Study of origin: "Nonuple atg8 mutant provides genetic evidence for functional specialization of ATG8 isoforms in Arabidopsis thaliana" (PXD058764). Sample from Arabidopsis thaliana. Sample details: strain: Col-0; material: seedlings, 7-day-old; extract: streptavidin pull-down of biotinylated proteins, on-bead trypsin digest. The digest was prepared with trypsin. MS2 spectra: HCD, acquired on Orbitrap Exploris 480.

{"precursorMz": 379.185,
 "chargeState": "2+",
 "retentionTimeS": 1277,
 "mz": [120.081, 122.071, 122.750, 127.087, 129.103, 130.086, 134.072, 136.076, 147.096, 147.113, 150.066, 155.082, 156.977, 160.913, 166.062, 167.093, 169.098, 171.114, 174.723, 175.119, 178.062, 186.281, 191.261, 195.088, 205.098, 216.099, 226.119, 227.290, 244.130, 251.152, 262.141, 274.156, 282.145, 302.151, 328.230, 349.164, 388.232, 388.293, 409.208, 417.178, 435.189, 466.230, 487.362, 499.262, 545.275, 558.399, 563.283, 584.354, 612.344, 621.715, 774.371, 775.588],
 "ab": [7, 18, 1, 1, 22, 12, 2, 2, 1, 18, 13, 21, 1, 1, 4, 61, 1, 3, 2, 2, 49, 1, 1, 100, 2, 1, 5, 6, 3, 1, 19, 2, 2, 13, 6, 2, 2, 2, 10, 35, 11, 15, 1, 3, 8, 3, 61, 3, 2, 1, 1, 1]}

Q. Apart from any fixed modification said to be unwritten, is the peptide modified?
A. None to report.

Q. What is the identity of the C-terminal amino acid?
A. It is lysine (K).

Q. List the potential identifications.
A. GHPGFDK - 0.99

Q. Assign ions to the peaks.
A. y1 (147.11); y2 (262.14); y3 (409.21); y4 (466.23); y5 (563.28); y5 2+ (282.15); b2 (195.09); b4 (349.16); y1-H2O (129.10); y1-NH3 (130.09); y2-H2O (244.13); y5-H2O (545.28); a2 (167.09); int. PG-CO (127.09); int. PG (155.08); int. GF (205.10); int. PGF (302.15); int. PGFD (417.18); imm(F) (120.08)

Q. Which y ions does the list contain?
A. y1, y2, y3, y4 and y5.

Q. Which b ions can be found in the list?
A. b2 and b4.